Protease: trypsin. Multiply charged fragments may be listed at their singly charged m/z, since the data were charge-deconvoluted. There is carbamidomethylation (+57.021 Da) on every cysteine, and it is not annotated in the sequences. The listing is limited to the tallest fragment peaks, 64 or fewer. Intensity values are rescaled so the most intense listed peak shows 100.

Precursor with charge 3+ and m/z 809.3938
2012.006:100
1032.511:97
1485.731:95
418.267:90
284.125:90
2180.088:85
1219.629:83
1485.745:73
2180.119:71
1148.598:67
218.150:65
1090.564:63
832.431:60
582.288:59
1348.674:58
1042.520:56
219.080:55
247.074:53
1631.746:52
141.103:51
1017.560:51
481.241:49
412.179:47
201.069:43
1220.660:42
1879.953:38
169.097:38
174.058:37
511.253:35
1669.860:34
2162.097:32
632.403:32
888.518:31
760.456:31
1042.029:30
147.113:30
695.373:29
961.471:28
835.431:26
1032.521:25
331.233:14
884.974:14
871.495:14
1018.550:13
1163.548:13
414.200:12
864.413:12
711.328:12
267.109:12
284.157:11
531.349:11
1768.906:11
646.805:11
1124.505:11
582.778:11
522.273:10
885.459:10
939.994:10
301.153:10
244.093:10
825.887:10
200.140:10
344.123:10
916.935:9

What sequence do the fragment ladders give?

Precursor (3+) at m/z 809.3938: neutral mass 2425.160 Da.

Start at 19.018 (water plus a proton) and follow the y series from the C-terminus:
y1 147.113: +128.095 = K
y2 218.150: +71.037 = A
y3 331.233: +113.083 = L/I
y4 418.267: +87.034 = S
y5 531.349: +113.082 = L/I
y6 632.403: +101.054 = T
y7 760.456: +128.053 = Q
y8 888.518: +128.062 = Q
y9 1017.560: +129.042 = E
y10 1148.598: +131.038 = M
y11 1219.629: +71.031 = A
y12 1348.674: +129.045 = E
y13 1485.731: +137.057 = H
y15 1669.860: +184.129 = a gap that may be A + L/I (this step gives no order)
y ion 2012.006: +342.146 = a gap of unknown composition
y ion 2180.088: +168.082 = a gap that may be A + P (this step gives no order)
MH+ minus the last y ion: 246.08 = a gap that may be D + M (this step gives no order)

b-ion ladder, read starting at the N-terminus, from a single proton (1.007):
b2 247.074: +246.067 = a gap that may be D + M (this step gives no order)
b3 344.123: +97.049 = P

b 344.123 plus y 2012.006 differs from the neutral mass plus two protons by 71.05 = A

Sequence with mass gaps: <246.067>PA<342.146><184.129>HEAMEQQTLSLAK. Each L may be isoleucine.

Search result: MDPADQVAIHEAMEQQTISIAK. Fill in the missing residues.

Gap 246.067 -> MD (246.067)
Gap 342.146 -> DQV (342.154)
Gap 184.129 -> AI (184.121)
Its calculated mass is 2425.162 Da, and the precursor gives 2425.160.

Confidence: 0.99
Labelled peaks:
141.103: PA-CO internal
147.113: y1
169.097: PA internal
200.140: y2-H2O
218.150: y2
219.080: a2
244.093: DQ internal
247.074: b2
267.109: HE internal
284.125: DPA internal
331.233: y3
344.123: b3
412.179: PADQ internal
414.200: ADQV internal
418.267: y4
511.253: PADQV internal
531.349: y5
582.288: PADQVA internal
632.403: y6
760.456: y7
835.431: y15++
871.495: y8-NH3
884.974: y16++
888.518: y8
939.994: y17-H2O++
1017.560: y9
1042.029: y19++
1090.564: y20++
1148.598: y10
1219.629: y11
1348.674: y12
1485.731: y13
1669.860: y15
1768.906: y16
1879.953: y17-NH3
2012.006: y18
2162.097: y20-H2O
2180.088: y20